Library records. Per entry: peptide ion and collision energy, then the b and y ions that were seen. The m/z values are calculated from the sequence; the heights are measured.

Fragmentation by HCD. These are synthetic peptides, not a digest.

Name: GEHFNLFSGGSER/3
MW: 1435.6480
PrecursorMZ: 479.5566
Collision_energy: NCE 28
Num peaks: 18
175.1190 5 y1
187.0713 2 b2
253.1219 2 y5++
296.6379 10 y6++
304.1616 2 y2
324.1302 3 b3
349.6665 2 b6++
370.1721 2 y7++
391.1936 4 y3
448.2150 16 y4
466.7167 2 b8++
471.1987 3 b4
505.2365 49 y5
585.2416 16 b5
592.2686 100 y6
698.3256 44 b6
739.3369 9 y7
845.3940 6 b7

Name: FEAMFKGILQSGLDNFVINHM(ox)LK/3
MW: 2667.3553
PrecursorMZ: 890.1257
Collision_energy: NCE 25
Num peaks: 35
147.1128 24 y1
260.1969 13 y2
277.1183 53 b2
348.1554 65 b3
407.2323 15 y3
435.7469 20 y7++
479.1959 32 b4
544.2912 21 y4
566.3026 17 y9++
623.8161 22 y10++
626.2643 16 b5
658.3341 48 y5
680.3581 12 y11++
708.8688 17 y12++
752.3848 35 y13++
754.3593 17 b6
769.3896 38 b14++
771.4182 100 y6
826.4111 40 b15++
870.4866 70 y7
872.9562 47 y15++
899.9453 51 b16++
924.4648 39 b8
949.4795 19 b17++
958.0089 66 y17++
1017.5550 32 y8
1022.0564 48 y18++
1037.5488 33 b9
1095.5906 39 y19++
1131.5724 25 b20++
1131.5979 25 y9
1161.1108 25 y20++
1165.6074 36 b10
1196.6294 20 y21++
1246.6249 28 y10

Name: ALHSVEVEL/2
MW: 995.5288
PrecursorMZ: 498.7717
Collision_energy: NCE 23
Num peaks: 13
132.1019 58 y1
261.1445 13 y2
319.1689 3 b6++
322.1874 3 b3
360.2129 2 y3
368.7030 12 b7++
409.2194 3 b4
433.2243 26 b8++
489.2555 1 y4
508.2878 7 b5
637.3304 46 b6
736.3988 81 b7
865.4414 100 b8

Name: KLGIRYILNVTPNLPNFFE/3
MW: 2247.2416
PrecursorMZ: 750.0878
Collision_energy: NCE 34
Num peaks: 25
148.0604 52 y1
242.1863 3 b2
295.1288 100 y2
422.7738 1 b7++
442.1973 6 y3
479.3158 2 b8++
536.3373 15 b9++
556.2402 1 y4
568.3929 2 b5
585.8715 23 b10++
636.3953 52 b11++
653.2930 27 y5
684.9218 8 b12++
731.4563 2 b6
741.9432 60 b13++
766.3770 4 y6
798.4852 76 b14++
844.5403 4 b7
847.0116 2 b15++
904.0331 21 b16++
957.6244 5 b8
977.5673 8 b17++
1071.6674 7 b9
1170.7357 12 b10
1271.7834 23 b11

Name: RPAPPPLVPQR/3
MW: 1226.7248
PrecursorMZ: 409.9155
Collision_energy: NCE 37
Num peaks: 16
175.1190 100 y1
200.6188 5 y3++
211.6292 45 b4++
254.1611 8 b2
260.1555 12 b5++
303.1775 7 y2
308.6819 2 b6++
325.1983 95 b3
400.2303 56 y3
422.2510 19 b4
499.2987 17 y4
519.3038 1 b5
612.3828 8 y5
709.4355 16 y6
729.4406 15 b7
806.4883 2 y7

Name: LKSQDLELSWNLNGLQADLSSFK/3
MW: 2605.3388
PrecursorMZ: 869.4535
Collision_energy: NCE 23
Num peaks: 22
147.1128 17 y1
242.1863 11 b2
381.2133 16 y3
468.2453 29 y4
590.3038 10 y11++
646.8459 13 y12++
657.8381 30 b11++
696.3563 25 y6
714.3801 33 b12++
767.3934 69 y7
771.4016 25 b13++
799.9123 19 b14++
814.4305 20 b7
840.4230 14 y15++
856.4543 21 b15++
895.4520 100 y8
927.5146 33 b8
1008.5360 24 y9
1014.5466 26 b9
1065.5575 63 y10
1075.5419 18 y19++
1179.6005 70 y11

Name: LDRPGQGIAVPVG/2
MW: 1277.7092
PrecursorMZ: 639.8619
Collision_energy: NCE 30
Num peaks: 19
175.1077 3 y2
229.1183 1 b2
272.1605 100 y3
362.6905 1 b7++
371.2289 4 y4
385.2194 2 b3
419.2325 5 b8++
442.2660 1 y5
454.7511 13 b9++
482.2722 1 b4
504.2853 6 b10++
552.8116 5 b11++
602.3458 1 b12++
667.3522 1 b6
724.3737 2 b7
837.4577 5 b8
908.4948 18 b9
1007.5632 77 b10
1104.6160 1 b11